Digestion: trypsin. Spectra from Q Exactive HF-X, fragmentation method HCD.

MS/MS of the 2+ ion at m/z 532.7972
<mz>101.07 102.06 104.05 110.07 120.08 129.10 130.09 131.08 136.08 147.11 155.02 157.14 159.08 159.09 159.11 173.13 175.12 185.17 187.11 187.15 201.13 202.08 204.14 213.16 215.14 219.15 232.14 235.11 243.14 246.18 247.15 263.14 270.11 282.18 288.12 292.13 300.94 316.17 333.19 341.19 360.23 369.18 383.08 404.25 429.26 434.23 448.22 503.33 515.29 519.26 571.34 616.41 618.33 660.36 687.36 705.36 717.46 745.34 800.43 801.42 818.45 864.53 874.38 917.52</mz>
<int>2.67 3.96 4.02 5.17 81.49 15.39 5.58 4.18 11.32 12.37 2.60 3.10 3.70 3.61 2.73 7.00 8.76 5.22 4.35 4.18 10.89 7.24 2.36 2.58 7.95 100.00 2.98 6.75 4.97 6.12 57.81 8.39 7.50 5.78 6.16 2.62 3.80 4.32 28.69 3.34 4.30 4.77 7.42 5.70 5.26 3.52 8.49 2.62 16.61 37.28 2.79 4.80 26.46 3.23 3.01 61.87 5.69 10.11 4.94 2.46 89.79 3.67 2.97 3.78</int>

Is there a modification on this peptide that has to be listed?
No.

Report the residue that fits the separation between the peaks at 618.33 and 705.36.
Delta = 87.03; match: serine (S) (residue mass 87.03).

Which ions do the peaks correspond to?
Imm-F (120.08) | internal TG-CO (131.08) | internal TG (159.08) | internal SV-CO (159.11) | internal LS-CO (173.13) | y1 (175.12) | internal VL-CO (185.17) | internal SV (187.11) | internal LS (201.13) | internal VL (213.16) | a2 (219.15) | y2 (232.14) | b2 (247.15) | internal ADT-H2O (270.11) | internal ADT (288.12) | y3-NH3 (316.17) | y3 (333.19) | b3 (360.23) | b4-H2O (429.26) | y4 (448.22) | y5 (519.26) | y6 (618.33) | y7-H2O (687.36) | y7 (705.36) | y8-H2O (800.43) | y8-NH3 (801.42) | y8 (818.45) | y9 (917.52)

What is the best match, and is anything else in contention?
FVLSVADTGR (99%)
Likely also present: SNFTLVSAVK, charge 2, m/z 533.31; its peaks: y1 (147.11) | b2 (202.08) | y2 (246.18) | y4 (404.25) | y5 (503.33) | y6 (616.41) | y7 (717.46) | y8 (864.53)